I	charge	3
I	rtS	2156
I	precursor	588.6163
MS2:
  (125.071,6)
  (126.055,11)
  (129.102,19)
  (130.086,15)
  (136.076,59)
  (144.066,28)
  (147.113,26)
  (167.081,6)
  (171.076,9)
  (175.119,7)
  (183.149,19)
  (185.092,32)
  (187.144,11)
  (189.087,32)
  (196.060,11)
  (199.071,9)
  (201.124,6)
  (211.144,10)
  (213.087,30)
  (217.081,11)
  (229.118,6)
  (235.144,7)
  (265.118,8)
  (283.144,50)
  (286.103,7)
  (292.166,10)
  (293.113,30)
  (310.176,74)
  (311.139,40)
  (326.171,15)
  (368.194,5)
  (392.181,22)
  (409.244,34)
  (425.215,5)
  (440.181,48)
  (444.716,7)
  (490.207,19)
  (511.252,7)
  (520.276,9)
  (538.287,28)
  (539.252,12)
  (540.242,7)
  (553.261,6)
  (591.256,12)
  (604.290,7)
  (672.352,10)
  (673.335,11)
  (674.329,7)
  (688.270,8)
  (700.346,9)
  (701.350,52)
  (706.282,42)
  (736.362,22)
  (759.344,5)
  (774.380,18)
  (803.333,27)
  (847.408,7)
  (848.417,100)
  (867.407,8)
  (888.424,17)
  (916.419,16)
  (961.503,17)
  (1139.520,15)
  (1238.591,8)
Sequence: DTSMRDPIFYEVYK 0.99
Modifications: none; Formula: C80H118N18O25S; Theoretical neutral mass: 1762.8236 Da; Error: +2.0 ppm; Share of listed intensity explained: 80%; Bonds covered: 10 of 13; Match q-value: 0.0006; Measured neutral mass: 1762.827 Da; Termini: one end was not made by the enzyme
Peak identities:
m/z 129.102: y1-H2O
m/z 130.086: y1-NH3
m/z 136.076: immonium Y
m/z 147.113: y1
m/z 183.149: internal PI-CO
m/z 185.092: internal DP-CO
m/z 189.087: a2
m/z 199.071: b2-H2O
m/z 201.124: internal EV-CO
m/z 211.144: internal PI
m/z 213.087: internal DP
m/z 217.081: b2
m/z 229.118: internal EV
m/z 265.118: internal YE-CO
m/z 283.144: internal FY-CO
m/z 286.103: b3-H2O
m/z 292.166: y2-H2O
m/z 293.113: internal YE
m/z 310.176: y2
m/z 311.139: internal FY
m/z 326.171: internal DPI
m/z 392.181: internal YEV
m/z 409.244: y3
m/z 440.181: internal FYE
m/z 490.207: internal SMRD
m/z 520.276: y4-H2O
m/z 538.287: y4
m/z 539.252: internal FYEV
m/z 591.256: b5
m/z 688.270: b6-H2O
m/z 701.350: y5
m/z 706.282: b6
m/z 774.380: y12^2+
m/z 803.333: b7
m/z 848.417: y6
m/z 888.424: a8
m/z 916.419: b8
m/z 961.503: y7

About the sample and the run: The sample material stems from Drosophila melanogaster. Sample details: material: larval hemolymph; genotype: fat body Mgat2-V5-TurboID (Golgi-targeted); treatment: wing disc ablation. For digestion, trypsin was used. The instrument was Q Exactive, and the fragmentation method was HCD.